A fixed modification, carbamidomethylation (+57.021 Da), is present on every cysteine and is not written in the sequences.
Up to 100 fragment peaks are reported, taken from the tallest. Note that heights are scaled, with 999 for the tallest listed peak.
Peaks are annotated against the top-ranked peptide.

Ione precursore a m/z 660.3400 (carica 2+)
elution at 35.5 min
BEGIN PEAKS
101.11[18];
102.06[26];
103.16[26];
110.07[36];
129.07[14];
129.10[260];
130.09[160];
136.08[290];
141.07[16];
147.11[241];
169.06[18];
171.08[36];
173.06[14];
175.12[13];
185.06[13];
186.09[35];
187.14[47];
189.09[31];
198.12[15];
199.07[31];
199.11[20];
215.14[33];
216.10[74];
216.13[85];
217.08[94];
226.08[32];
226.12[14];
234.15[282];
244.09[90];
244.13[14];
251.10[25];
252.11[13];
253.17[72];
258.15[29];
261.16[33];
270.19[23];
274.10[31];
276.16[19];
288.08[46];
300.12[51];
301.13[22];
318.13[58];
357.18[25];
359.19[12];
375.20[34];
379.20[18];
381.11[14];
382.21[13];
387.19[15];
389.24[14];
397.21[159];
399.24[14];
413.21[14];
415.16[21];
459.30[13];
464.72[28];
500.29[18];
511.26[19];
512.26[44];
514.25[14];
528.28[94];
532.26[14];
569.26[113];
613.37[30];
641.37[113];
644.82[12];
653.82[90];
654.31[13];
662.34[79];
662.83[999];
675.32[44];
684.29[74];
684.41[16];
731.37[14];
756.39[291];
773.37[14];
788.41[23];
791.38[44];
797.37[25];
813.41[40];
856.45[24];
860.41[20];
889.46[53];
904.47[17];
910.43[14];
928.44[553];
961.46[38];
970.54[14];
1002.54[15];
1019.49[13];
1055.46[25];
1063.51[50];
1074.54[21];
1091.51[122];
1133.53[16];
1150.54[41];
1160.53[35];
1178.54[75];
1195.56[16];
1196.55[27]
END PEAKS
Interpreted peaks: y1 +K at 147.11; y2 +N at 261.16; y3 +N at 375.20; y4 +H at 512.26; y5 +Y at 675.32; y6 +I at 788.41; y7 +T at 889.46; y8 +L at 1002.54; b2 +TD at 217.08; b3 +T at 318.13; b5 +LT at 532.26; y1-H2O at 129.10; y1-NH3 at 130.09; y2-NH3 at 244.13; b2-H2O at 199.07; b3-H2O at 300.12; b4-H2O at 413.21; b5-H2O at 514.25; a2 at 189.09; imm. K at 101.11; imm. H at 110.07; imm. Y at 136.08
Interpretation: TDTLTIYHNNK - secure
Chemical formula: C57H90N16O20
Monoisotopic mass: 1318.6517 Da
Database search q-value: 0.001
Source protein: ferric-chelate reductase (NADPH) (FRE10, Q59PA1)
Position in protein: 21-31
Taxon: Candida albicans
Observed mass: 1318.665 Da
Peptide ends: one end was not made by the enzyme

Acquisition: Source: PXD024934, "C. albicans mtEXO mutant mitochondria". The sample was prepared from Candida albicans. Sample details: material: isolated mitochondria; extract: FASP trypsin digest. The digestion used trypsin. Spectra were recorded on LTQ Orbitrap Elite using HCD fragmentation.